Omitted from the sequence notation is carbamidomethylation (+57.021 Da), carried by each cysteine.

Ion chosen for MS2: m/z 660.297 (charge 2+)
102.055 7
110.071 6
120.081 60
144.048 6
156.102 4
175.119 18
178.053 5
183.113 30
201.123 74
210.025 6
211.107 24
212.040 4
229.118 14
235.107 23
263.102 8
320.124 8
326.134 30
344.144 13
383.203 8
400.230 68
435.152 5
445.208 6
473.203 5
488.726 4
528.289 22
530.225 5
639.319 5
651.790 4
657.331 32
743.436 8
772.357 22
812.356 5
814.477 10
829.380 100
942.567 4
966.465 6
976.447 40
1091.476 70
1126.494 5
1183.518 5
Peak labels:
| m/z | ion |
|---|---|
| 175.119 | y1 +R |
| 400.230 | y3 +PQ |
| 528.289 | y4 +Q |
| 657.331 | y5 +E |
| 772.357 | y6 +D |
| 829.380 | y7 +G |
| 976.447 | y8 +F |
| 488.726 | y8 2+ |
| 1091.476 | y9 +D |
| 229.118 | b2 +EV |
| 344.144 | b3 +D |
| 383.203 | y3-NH3 |
| 639.319 | y5-H2O |
| 812.356 | y7-NH3 |
| 211.107 | b2-H2O |
| 326.134 | b3-H2O |
| 473.203 | b4-H2O |
| 530.225 | b5-H2O |
| 102.055 | a1 |
| 201.123 | a2 |
| 235.107 | int. DF-CO |
| 263.102 | int. DF |
| 320.124 | int. DFG |
| 435.152 | int. DFGD |
| 120.081 | immonium F |
Ranking: {"EVDFGDEQPQR": 0.99}
Share of listed intensity explained: 86%
Bonds covered: 8 of 10
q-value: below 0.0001
From protein: Immune protein Tsi7 (tsi7, Q9I732)
Residues: 265-275
Taxon: Pseudomonas aeruginosa
Precursor neutral mass: 1318.579 Da
Order not shown by the fragments: E1-V2, P9-Q10

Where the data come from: Sample source (organism): Pseudomonas aeruginosa PAO1. Recorded for this sample: strain: PAO1; material: cell lysate; medium: iron-starvation medium. The digest was prepared with trypsin. MS instrument: Q Exactive.